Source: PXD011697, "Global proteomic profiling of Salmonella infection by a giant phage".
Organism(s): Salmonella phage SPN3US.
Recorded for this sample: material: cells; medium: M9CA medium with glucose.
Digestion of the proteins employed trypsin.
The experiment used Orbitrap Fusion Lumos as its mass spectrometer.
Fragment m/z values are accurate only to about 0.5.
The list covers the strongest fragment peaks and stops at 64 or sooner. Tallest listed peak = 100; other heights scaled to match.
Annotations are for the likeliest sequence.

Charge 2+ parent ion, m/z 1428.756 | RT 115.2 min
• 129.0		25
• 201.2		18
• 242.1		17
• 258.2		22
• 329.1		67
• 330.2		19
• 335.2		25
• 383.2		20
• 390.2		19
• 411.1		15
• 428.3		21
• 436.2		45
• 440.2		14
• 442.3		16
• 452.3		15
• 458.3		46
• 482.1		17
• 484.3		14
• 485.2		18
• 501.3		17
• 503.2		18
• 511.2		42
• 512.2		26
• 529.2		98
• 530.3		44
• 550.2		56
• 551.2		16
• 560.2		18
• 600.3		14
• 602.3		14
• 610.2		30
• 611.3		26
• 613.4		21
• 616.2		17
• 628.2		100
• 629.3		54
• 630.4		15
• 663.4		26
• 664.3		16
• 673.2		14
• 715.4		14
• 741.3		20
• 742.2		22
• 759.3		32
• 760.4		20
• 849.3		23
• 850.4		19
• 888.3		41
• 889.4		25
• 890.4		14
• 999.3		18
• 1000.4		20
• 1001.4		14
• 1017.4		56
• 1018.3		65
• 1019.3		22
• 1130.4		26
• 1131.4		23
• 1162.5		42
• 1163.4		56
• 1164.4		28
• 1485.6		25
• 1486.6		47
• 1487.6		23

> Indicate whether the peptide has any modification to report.
No, there is none to report.

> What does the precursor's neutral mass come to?
Evaluating 2 × (m/z − 1.00728) gives 2855.497 Da.

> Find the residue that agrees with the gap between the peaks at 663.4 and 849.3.
Peak-to-peak difference 185.9; matches tryptophan (W), residue mass 186.1.

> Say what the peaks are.
335.2 = y3 | 436.2 = y4 | 550.2 = y5 | 663.4 = y6 | 849.3 = y7 | 1162.5 = y10 | 1485.6 = y13 | 201.2 = b2 | 329.1 = b3 | 458.3 = b4 | 529.2 = b5 | 628.2 = b6 | 759.3 = b7 | 888.3 = b8 | 1017.4 = b9 | 1130.4 = b10 | 129.0 = y1-18 | 440.2 = b4-18 | 511.2 = b5-18 | 610.2 = b6-18 | 741.3 = b7-18 | 742.2 = b7-17 | 999.3 = b9-18 | 1000.4 = b9-17 | 501.3 = a5 | 600.3 = a6 | 530.3 = b5 iso1 | 551.2 = y5 iso1 | 629.3 = b6 iso1 | 760.4 = b7 iso1 | 889.4 = b8 iso1 | 1001.4 = b9-17 iso1 | 1131.4 = b10 iso1

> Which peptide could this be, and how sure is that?
SLQEAVMEEIIKPILPSEWLNTSTK
Confidence in the match: 99%

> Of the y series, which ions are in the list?
y3, y4, y5, y6, y7, y10 and y13.

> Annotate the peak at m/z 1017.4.
The signal at m/z 1017.4 corresponds to b9, namely the first 9 residues (SLQEAVMEE), charge 1+.

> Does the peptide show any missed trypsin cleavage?
Zero.

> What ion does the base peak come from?
Identity of m/z 628.2: b6 - the first 6 residues (SLQEAV), charge 1+.